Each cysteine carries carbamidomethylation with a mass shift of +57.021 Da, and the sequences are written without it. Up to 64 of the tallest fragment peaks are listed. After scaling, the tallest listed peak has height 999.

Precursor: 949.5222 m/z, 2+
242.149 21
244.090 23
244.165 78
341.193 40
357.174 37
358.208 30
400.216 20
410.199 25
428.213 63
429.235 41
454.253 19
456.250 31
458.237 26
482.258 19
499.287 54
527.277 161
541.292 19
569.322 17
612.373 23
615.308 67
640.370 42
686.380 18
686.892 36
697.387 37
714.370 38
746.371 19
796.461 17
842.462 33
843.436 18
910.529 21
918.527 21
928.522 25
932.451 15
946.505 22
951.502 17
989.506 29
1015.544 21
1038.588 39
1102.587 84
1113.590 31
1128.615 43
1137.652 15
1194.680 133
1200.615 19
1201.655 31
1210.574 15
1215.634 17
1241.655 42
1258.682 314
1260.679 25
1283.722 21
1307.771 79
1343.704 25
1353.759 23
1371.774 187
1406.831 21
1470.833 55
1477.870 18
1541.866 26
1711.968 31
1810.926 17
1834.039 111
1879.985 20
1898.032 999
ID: ADGLAVIGVLM(+15.99)KVGEANPK, firm
Formula: C83H144N22O26S; Precursor error: -2.3 ppm; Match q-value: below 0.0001
Annotation: y_2 = 244.165, y_3 = 358.208, y_6 = 615.308, y_7 = 714.370, y_8 = 842.462, y_9 = 989.506, y_10 = 1102.587, y_11 = 1201.655, y_12 = 1258.682, y_13 = 1371.774, y_13++ = 686.380, y_14 = 1470.833, y_15 = 1541.866, y_17 = 1711.968, b_3 = 244.090, b_4 = 357.174, b_5 = 428.213, b_6 = 527.277, b_7 = 640.370, b_8 = 697.387, b_9 = 796.461, b_13 = 1283.722, y_10-CH4SO = 1038.588, y_11-CH4SO = 1137.652, y_12-CH4SO = 1194.680, y_12-NH3 = 1241.655, y_13-CH4SO = 1307.771, y_13-H2O = 1353.759, y_14-CH4SO = 1406.831, y_15-CH4SO = 1477.870, b_5-H2O = 410.199, a_5 = 400.216, a_6 = 499.287, a_7 = 612.373, prec = 1898.032, int(GLA) = 242.149

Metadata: Organisms in this study: Homo sapiens and Trypanosoma cruzi cruzi. The study develops an affinity chromatography protocol to deplete glycoproteins, albumin and immunoglobulins from mucinous pseudomyxoma peritonei tumours so that their proteome can be measured. Soft and hard mucin samples from low- and high-grade tumours were compared with control appendix and normal colon tissue by SWATH label-free quantification. The proteins underwent trypsin digestion. The mass spectrometer used for acquisition was TripleTOF 6600.